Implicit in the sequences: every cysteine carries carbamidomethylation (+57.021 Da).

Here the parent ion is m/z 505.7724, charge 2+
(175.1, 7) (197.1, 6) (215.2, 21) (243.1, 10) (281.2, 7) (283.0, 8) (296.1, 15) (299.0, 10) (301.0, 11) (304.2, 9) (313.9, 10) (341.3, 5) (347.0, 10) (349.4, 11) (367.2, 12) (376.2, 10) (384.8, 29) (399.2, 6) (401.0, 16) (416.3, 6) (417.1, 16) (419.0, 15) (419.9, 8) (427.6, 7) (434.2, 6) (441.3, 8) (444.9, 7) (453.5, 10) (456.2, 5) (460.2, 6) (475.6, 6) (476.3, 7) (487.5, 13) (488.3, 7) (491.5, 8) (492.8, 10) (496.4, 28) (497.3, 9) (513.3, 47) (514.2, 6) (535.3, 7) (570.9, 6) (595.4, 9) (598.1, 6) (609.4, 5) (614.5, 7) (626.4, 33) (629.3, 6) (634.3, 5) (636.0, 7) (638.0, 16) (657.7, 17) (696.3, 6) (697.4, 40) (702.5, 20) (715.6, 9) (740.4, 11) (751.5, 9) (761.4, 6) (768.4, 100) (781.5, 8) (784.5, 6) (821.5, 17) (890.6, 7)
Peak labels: 768.4 = y7, 513.3 = y4, 697.4 = y6, 626.4 = y5, 384.8 = y7²⁺, 215.2 = a2, 367.2 = b4-H2O, 349.4 = y6²⁺, 313.9 = y5²⁺, 243.1 = b2, 595.4 = b6-NH3, 441.3 = y8²⁺, 175.1 = y1, 399.2 = y3, 514.2 = y4 13C, 609.4 = y5-NH3
Interpretation: EIAAINSHR [near certain, 99%]
PTMs: none | Theoretical neutral mass: 1009.5305 Da | Share of listed intensity explained: 44% | Residues the ladder does not order: S7-H8

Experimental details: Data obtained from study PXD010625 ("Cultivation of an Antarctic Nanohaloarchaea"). Sample details: run type: fraction series; organism: Candidatus Nanohaloarchaeum antarcticus with Halorubrum lacusprofundi (enrichment co-culture); material: cells (whole cell protein extract); extract: SDS-PAGE gel slice, in-gel trypsin digest; fraction: gel slice 175-315 kDa. The protein sample was treated with trypsin for digestion. Instrument = Orbitrap Fusion Lumos. Fragment masses are of low resolution, good to about 0.5 m/z.